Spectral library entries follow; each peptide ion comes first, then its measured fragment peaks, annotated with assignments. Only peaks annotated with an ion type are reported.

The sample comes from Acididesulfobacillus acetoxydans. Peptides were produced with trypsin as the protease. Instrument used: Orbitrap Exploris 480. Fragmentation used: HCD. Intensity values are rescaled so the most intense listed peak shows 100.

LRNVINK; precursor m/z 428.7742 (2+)
129.103  95 <y1-H2O+>
130.087  32 <y1-NH3+>
147.114  50 <y1+>
244.130  18 <y2-NH3+>
253.168  9 <b2-NH3+>
261.157  38 <y2+>
384.237  11 <b3+>
420.265  21 <parent-NH3++>
466.276  5 <b4-NH3+>
483.307  69 <b4+>
568.396  40 <a5+>
596.391  100 <b5+>
682.439  8 <a6+>
710.436  62 <b6+>
Confidence in the match: probable, 90%

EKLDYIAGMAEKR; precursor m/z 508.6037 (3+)
102.056  6 <a1+>
104.053  20 <immonium M>
129.115  5 <immonium R>
136.076  39 <immonium Y>
175.120  22 <y1+>
201.125  10 <LD-CO internal>
229.119  6 <LD internal>
240.136  28 <b2-H2O+>
252.151  7 <y4++>
258.146  6 <b2+>
303.216  15 <y2+>
317.674  9 <y5++>
346.183  18 <y6++>
353.221  11 <b3-H2O+>
381.702  25 <b6++>
392.184  17 <LDY internal>
432.257  12 <y3+>
438.245  11 <y8++>
468.249  12 <b4-H2O+>
502.599  10 <parent-H2O+++>
502.933  13 <parent-NH3+++>
503.295  55 <y4+>
520.276  7 <KLDY internal>
577.293  13 <y10++>
631.313  30 <b5-H2O+>
633.832  13 <y11++>
634.333  32 <y5+>
649.317  18 <b5+>
691.358  96 <y6+>
744.400  14 <b6-H2O+>
762.396  100 <b6+>
872.452  6 <b8-H2O+>
875.483  13 <y8+>
Confidence in the match: secure, 99%

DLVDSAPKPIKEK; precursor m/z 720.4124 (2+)
129.103  31 <y1-H2O+>
147.115  15 <y1+>
201.125  54 <a2+>
226.157  24 <PK internal>
229.119  94 <b2+>
258.148  11 <y2-H2O+>
276.156  21 <y2+>
328.189  24 <b3+>
339.242  8 <KPI internal>
404.256  15 <y3+>
443.221  13 <b4+>
499.307  22 <y9++>
512.241  6 <b5-H2O+>
530.255  6 <b5+>
556.823  26 <y10++>
564.390  7 <PKPIK internal>
583.280  11 <b6-H2O+>
597.358  9 <y5-NH3+>
601.292  7 <b6+>
606.357  57 <y11++>
614.391  45 <y5+>
647.365  8 <b12++>
662.898  13 <y12++>
693.439  10 <PKPIKE internal>
711.410  32 <parent-H2O++>
742.493  7 <y6+>
821.524  8 <y7-H2O+>
839.539  100 <y7+>
910.577  24 <y8+>
997.609  32 <y9+>
1036.580  7 <b10+>
1094.639  7 <y10-H2O+>
1112.638  81 <y10+>
1164.688  16 <b11+>
1211.726  17 <y11+>
1293.725  9 <b12+>
Confidence in the match: secure, 99%